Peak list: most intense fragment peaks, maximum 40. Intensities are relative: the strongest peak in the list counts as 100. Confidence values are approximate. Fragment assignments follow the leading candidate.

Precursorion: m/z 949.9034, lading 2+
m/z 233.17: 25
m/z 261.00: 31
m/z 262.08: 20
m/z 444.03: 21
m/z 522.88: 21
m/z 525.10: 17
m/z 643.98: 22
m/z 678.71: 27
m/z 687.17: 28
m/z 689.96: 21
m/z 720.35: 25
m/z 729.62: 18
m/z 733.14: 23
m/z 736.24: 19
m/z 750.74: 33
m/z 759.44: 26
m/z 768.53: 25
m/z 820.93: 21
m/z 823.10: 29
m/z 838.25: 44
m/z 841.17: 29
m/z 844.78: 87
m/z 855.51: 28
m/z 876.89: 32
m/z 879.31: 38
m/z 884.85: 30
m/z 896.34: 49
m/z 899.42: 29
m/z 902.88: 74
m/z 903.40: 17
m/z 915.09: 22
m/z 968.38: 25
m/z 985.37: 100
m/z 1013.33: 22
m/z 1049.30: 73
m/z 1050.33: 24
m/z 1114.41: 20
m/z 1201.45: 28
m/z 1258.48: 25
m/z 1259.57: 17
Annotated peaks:
823.10	y7
1049.30	y9 +PE
525.10	y9 2+
261.00	b2 +IF
444.03	b4-H2O
233.17	a2
1050.33	y9 M+1
Hits:
- IFNSDGSEPEM(ox)C(cam)GNGIR (0.60)
Neutral mass: 1897.792 Da

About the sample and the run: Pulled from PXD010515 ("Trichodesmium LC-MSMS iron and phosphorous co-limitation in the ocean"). The biological material was derived from Trichodesmium erythraeum IMS101. Sample details: strain: IMS101. Protein cleavage by trypsin. Note that the instrument was Orbitrap Fusion. Low-resolution MS/MS; allow 0.5 m/z on fragment masses.